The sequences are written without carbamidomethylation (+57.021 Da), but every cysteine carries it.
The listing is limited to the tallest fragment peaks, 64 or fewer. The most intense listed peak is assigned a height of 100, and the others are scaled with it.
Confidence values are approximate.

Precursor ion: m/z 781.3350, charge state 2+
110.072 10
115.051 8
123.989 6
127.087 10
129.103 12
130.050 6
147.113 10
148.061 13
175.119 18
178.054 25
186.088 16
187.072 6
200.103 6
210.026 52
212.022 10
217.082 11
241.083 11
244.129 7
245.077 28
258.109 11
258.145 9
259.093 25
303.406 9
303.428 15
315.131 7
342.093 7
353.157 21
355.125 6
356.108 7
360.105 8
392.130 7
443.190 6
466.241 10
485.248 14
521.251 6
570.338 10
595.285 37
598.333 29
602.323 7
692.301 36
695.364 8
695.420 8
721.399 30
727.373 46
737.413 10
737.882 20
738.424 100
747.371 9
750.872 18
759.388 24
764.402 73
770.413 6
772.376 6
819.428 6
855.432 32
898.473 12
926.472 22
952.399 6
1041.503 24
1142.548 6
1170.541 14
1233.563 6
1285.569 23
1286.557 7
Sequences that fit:
1. RQEALEQADEDEE: 99%
PTMs: none
Molecular formula: C61H96N18O30
Bond coverage: 9 of 12
Organism: Candidatus Nitrospira
Observed mass: 1560.655 Da
Order not fixed by the main ion series: R1-A4
Assigned peaks:
ion	m/z
y1-H2O	130.05
y1	148.06
y2-H2O	259.09
int QAD	315.13
int DED-H2O	342.09
int DED	360.11
y3	392.13
b4	485.25
b9^2+	521.25
a5	570.34
b5	598.33
b6	727.37
b7	855.43
a8	898.47
b8	926.47
b9	1041.50
a10	1142.55
b10	1170.54
b11	1285.57

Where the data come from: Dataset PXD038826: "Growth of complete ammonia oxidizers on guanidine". Species of origin: Candidatus Nitrospira inopinata. enzyme=trypsin. The instrument in this experiment was Q Exactive HF; ions were fragmented by HCD.